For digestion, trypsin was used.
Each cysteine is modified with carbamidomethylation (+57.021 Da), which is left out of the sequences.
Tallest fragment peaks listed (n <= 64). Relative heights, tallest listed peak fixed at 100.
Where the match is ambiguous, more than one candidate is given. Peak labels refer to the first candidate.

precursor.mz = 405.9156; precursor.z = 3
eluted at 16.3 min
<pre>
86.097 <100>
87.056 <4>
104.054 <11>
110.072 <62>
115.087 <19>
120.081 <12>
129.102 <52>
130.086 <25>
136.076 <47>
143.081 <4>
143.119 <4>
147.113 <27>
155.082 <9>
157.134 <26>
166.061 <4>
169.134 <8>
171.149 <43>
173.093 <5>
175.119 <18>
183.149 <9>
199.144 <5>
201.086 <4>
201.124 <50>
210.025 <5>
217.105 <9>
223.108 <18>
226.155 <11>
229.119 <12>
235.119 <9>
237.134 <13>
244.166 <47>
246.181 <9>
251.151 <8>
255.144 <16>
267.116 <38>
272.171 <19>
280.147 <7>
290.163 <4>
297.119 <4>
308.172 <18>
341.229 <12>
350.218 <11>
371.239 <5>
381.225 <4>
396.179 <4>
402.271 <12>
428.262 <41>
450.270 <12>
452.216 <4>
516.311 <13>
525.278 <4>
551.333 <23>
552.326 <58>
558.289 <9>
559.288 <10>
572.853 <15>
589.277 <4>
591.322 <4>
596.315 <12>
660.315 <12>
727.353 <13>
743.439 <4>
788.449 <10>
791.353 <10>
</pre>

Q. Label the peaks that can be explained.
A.
147.11  y1 +K
244.17  y2 +P
381.23  y3 +H
551.33  y5 +GL
516.31  y9^2
572.85  y10^2 +L
341.23  b3 +ALR
552.33  b5 +PN
129.10  y1-18
130.09  y1-17
226.16  y2-18
157.13  a2
308.17  int(GLH)
86.10  immonium L/I
87.06  immonium N
110.07  immonium H

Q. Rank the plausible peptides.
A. ALRPNLGLHPK (very strong)

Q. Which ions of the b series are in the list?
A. b3 and b5.

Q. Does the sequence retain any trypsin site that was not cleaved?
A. No, none.

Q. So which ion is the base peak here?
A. m/z 86.097 is assigned as immonium L/I, that is, the immonium ion of leucine or isoleucine.